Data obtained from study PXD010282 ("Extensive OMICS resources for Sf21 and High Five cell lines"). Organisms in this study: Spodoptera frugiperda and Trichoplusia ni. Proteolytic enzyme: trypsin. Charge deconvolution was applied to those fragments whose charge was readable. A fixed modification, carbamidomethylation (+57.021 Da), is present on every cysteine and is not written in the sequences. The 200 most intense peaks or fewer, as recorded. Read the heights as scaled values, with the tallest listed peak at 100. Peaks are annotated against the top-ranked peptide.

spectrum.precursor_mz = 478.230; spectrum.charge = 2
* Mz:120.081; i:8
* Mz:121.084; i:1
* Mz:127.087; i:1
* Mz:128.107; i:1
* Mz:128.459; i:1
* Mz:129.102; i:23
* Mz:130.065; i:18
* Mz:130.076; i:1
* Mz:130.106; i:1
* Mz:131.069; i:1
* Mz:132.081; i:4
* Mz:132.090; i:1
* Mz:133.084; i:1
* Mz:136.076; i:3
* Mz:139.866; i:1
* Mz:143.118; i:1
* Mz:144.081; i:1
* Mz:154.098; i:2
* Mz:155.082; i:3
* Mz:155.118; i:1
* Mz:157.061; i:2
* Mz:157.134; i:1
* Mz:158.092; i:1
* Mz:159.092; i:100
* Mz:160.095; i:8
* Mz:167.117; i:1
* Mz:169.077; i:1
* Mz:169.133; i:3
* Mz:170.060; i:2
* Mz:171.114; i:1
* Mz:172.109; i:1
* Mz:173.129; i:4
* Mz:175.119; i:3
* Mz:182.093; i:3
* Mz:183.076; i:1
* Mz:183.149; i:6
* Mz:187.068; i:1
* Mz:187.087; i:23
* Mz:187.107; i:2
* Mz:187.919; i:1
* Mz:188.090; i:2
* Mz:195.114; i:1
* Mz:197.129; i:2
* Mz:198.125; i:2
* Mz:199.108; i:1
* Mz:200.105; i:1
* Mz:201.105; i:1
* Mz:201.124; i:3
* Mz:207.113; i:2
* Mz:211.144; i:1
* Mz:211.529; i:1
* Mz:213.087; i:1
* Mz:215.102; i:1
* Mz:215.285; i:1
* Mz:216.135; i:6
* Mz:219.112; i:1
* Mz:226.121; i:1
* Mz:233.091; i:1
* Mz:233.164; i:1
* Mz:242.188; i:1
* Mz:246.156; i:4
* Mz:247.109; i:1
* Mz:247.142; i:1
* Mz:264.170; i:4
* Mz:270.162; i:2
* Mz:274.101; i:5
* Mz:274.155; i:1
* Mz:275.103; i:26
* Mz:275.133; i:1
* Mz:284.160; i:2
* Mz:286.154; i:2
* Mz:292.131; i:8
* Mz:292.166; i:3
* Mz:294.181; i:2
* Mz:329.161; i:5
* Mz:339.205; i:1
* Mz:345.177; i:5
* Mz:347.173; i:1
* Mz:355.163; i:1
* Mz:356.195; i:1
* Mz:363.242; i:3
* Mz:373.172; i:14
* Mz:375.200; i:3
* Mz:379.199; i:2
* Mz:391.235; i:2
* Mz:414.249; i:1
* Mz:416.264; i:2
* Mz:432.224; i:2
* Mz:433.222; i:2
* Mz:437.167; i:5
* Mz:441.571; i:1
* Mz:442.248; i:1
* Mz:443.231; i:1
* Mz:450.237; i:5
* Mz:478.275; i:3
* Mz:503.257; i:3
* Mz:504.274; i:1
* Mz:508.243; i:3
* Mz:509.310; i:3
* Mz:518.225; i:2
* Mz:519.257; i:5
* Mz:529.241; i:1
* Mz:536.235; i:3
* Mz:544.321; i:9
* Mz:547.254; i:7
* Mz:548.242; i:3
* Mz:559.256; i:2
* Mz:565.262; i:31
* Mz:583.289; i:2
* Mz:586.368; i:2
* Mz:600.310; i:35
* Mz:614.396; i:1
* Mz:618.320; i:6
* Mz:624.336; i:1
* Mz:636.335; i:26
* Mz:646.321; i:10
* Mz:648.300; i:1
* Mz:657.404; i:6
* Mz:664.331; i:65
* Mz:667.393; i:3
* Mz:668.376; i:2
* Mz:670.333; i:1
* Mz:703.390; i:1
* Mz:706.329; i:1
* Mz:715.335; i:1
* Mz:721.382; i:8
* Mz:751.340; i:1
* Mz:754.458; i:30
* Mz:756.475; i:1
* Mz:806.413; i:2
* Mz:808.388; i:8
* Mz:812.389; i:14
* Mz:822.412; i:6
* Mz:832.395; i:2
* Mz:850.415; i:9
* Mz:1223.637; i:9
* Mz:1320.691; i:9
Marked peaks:
m/z 292.131: y2
m/z 292.166: b2
m/z 379.199: b3
m/z 450.237: b4
m/z 565.262: b5
m/z 664.331: b6
m/z 850.415: b7
m/z 559.256: y5-H2O
m/z 274.155: b2-H2O
m/z 432.224: b4-H2O
m/z 547.254: b5-H2O
m/z 548.242: b5-NH3
m/z 646.321: b6-H2O
m/z 832.395: b7-H2O
m/z 264.170: a2
m/z 636.335: a6
m/z 822.412: a7
m/z 373.172: int SADV
m/z 437.167: int YSAD
m/z 136.076: Imm-Y
m/z 159.092: Imm-W
m/z 160.095: Imm-W iso1
Match: KYSADVWS
Est. probability: 99%
Calculated monoisotopic mass: 954.4447 Da
Cleavages seen: 6 of 7
Stretches of unproven order: K1-Y2